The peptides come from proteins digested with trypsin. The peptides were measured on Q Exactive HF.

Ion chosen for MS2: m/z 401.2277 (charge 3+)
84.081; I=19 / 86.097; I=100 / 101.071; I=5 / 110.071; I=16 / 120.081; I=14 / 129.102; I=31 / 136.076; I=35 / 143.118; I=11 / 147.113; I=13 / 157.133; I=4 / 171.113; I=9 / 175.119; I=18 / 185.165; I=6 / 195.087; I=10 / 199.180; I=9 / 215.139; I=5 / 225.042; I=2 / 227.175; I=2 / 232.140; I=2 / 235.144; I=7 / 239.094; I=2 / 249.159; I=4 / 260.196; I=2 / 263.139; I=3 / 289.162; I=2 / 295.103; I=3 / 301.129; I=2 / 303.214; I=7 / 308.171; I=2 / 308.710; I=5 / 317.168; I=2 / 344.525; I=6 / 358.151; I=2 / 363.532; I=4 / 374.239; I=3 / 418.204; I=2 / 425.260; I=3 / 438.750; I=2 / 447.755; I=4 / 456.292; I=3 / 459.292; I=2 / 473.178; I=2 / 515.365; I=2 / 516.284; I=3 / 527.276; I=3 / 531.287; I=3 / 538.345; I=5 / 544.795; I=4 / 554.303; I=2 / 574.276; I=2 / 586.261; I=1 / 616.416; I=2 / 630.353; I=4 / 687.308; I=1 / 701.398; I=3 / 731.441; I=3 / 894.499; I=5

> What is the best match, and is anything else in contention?
- LGHYDTLVKR - 99%

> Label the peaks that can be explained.
immonium K-17: 84.081
immonium L/I: 86.097
immonium H: 110.071
immonium Y: 136.076
a2: 143.118
b2: 171.113
y1: 175.119
GH internal: 195.087
TL internal: 215.139
HY internal: 301.129
y2: 303.214
b3: 308.171
y5(2+): 308.710
y8(3+): 344.525
GHY internal: 358.151
y9(3+): 363.532
y7-18(2+): 438.750
y7(2+): 447.755
GHYD internal: 473.178
y4: 515.365
y8(2+): 516.284
y9(2+): 544.795
b5: 586.261
y5: 616.416
b6: 687.308
y6: 731.441
y7: 894.499